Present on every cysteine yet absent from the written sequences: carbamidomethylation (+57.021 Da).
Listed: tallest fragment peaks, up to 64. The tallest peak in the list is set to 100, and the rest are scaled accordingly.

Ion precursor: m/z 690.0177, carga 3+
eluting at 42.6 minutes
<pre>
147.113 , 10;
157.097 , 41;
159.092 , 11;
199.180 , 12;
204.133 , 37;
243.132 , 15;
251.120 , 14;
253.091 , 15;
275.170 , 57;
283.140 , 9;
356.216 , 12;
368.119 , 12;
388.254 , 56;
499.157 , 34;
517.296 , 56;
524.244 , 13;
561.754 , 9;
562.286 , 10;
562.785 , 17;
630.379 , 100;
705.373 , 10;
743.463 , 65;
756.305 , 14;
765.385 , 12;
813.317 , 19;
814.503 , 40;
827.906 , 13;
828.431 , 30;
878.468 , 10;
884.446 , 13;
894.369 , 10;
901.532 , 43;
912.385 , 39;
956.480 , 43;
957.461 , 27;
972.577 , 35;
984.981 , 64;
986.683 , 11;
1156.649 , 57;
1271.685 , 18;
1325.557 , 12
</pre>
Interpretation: VGGSIMDHDPSASAILEIAGK [firm, 99%]
Modifications: none; Monoisotopic mass: 2067.0307 Da; Precursor error: +0.3 ppm; Intensity explained: 79%; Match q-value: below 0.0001; From protein: MTOR-associated protein MEAK7 (NEZAVI_LOCUS4621, A0A9P0H1P0); Residues: 394-414; Order not fixed by the main ion series: G3-S4, M6-H8, P10-S11
Assignments:
<pre>
147.113 , 10 y(1)+;
157.097 , 41 b(2)+;
159.092 , 11 ?;
199.180 , 12 ?;
204.133 , 37 y(2)+;
243.132 , 15 LE internal;
251.120 , 14 ?;
253.091 , 15 DH internal;
275.170 , 57 y(3)+;
283.140 , 9 b(4)-H2O+;
356.216 , 12 ILE internal;
368.119 , 12 DHD internal;
388.254 , 56 y(4)+;
499.157 , 34 MDHD internal;
517.296 , 56 y(5)+;
524.244 , 13 ?;
561.754 , 9 ?;
562.286 , 10 ?;
562.785 , 17 ?;
630.379 , 100 y(6)+;
705.373 , 10 ?;
743.463 , 65 y(7)+;
756.305 , 14 ?;
765.385 , 12 ?;
813.317 , 19 ?;
814.503 , 40 y(8)+;
827.906 , 13 y(16)++;
828.431 , 30 ?;
878.468 , 10 ?;
884.446 , 13 y(17)++;
894.369 , 10 b(9)-H2O+;
901.532 , 43 y(9)+;
912.385 , 39 b(9)+;
956.480 , 43 y(19)++;
957.461 , 27 ?;
972.577 , 35 y(10)+;
984.981 , 64 y(20)++;
986.683 , 11 ?;
1156.649 , 57 y(12)+;
1271.685 , 18 y(13)+;
1325.557 , 12 ?
</pre>

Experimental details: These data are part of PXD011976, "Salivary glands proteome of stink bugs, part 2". The sample material stems from Nezara viridula. Experimental condition: material: salivary glands; sex and stage: mature female; extract: soluble protein extract, trypsin digest. The proteins had been digested by trypsin. Instrument for these spectra: Q Exactive Plus.